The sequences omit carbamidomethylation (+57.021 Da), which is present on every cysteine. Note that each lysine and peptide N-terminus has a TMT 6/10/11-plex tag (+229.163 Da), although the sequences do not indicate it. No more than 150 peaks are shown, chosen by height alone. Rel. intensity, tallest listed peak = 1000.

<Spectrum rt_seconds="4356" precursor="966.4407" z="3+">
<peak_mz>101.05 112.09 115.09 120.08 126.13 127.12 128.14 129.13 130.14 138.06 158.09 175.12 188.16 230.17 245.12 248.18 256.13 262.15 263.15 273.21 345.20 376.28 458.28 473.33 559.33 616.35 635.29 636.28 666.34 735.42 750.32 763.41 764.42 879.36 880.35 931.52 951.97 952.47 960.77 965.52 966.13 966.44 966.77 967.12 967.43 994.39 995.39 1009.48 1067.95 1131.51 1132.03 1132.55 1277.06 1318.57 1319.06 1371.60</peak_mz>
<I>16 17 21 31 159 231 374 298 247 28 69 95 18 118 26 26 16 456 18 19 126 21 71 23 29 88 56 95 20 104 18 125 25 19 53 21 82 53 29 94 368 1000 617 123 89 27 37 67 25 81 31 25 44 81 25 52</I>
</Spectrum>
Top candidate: DLTGFPASLNQREEDDEDCVN(deam)SR
Confidence: 0.90
Chemical formula: C115[13C]4H186N33[15N]O48S
Precursor error: +0.6 ppm
Backbone bonds with an ion: 11 of 22
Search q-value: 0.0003
Protein match: Alpha-2-macroglobulin (A2M, A0ABI7YCN6)
Position in protein: 615-637
Species: Felis catus
Order not shown by the fragments: P6-A7, S8-D15, E17-D18, C19-N21
Fragment annotation:
- 966.44: p+++
- 966.77: p+++ M+1
- 262.15: y(2)
- 128.14: reporter
- 129.13: reporter
- 130.14: reporter
- 127.12: reporter
- 126.13: reporter
- 345.20: b(1)
- 763.41: b(5)
- 230.17: tag ion
- 735.42: a(5)
- 175.12: y(1)
- 636.28: y(5)
- 616.35: b(4)
- 951.97: b(15)++
- 1318.57: b(21)++
- 1131.51: b(18)++
- 458.28: b(2)
- 158.09: y(1)-NH3
- 1009.48: b(16)++
- 952.47: b(15)++ M+1
- 880.35: y(7)
- 1277.06: y(22)++
- 995.39: y(8)
- 120.08: Imm-F
- 960.77: p-NH3+++
- 559.33: b(3)
- 245.12: y(2)-NH3
- 1067.95: y(18)++
- 764.42: b(5) M+1
- 931.52: b(7)
- 263.15: y(2) M+1
- 112.09: Imm-R-NH3
- 256.13: int. PAS

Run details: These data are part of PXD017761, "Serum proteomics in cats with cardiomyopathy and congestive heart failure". Derived from Felis catus. The study looks for serum protein biomarkers of feline primary cardiomyopathy with congestive heart failure. Serum from cats with cardiomyopathy and congestive heart failure, cats with asymptomatic cardiomyopathy and healthy cats was compared by TMT-based quantitative proteomics. Each run is a TMT sixplex pool of five samples plus a pooled internal standard. Sample details: material: serum. Digested with trypsin. The instrument in this experiment was Q Exactive.